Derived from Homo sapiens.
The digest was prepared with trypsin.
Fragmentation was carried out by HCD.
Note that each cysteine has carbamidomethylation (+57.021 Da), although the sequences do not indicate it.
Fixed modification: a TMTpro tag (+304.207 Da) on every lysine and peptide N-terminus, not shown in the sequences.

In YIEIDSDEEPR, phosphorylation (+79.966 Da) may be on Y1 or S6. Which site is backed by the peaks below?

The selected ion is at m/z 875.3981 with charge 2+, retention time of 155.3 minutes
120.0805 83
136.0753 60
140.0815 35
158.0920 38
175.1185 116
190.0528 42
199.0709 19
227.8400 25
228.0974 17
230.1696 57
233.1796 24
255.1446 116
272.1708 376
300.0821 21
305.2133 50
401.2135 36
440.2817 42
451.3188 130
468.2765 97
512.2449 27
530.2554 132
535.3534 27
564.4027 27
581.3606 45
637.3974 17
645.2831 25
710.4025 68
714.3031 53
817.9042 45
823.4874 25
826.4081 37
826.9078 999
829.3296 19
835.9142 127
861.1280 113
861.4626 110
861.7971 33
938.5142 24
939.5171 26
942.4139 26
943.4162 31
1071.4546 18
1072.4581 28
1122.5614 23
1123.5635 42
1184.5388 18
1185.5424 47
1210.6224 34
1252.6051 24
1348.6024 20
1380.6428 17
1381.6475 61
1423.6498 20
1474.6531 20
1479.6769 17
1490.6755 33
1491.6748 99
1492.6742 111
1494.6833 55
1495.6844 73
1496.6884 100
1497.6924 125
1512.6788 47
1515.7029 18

b1 at 468.2765, b2 at 581.3606 and b3 at 710.4025 can be matched with the modification on S6, but not with it on Y1. Position of the modification: S6. Written out: YIEIDS[+79.9663]DEEPR.

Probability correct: 99%
Explained peaks: 136.0753 -> immonium Y, 158.0920 -> y1-17, 175.1185 -> y1, 255.1446 -> y2-17, 272.1708 -> y2, 305.2133 -> intact tag, 401.2135 -> y3, 440.2817 -> a1, 468.2765 -> b1, 512.2449 -> y4-18, 530.2554 -> y4, 581.3606 -> b2, 645.2831 -> y5, 710.4025 -> b3, 714.3031 -> y6-98, 823.4874 -> b4, 826.4081 -> precursor-98^2+, 829.3296 -> y7-98, 938.5142 -> b5, 939.5171 -> b5 13C, 942.4139 -> y8-98, 1071.4546 -> y9-98, 1122.5614 -> b7-98, 1184.5388 -> y10-98, 1380.6428 -> b9-98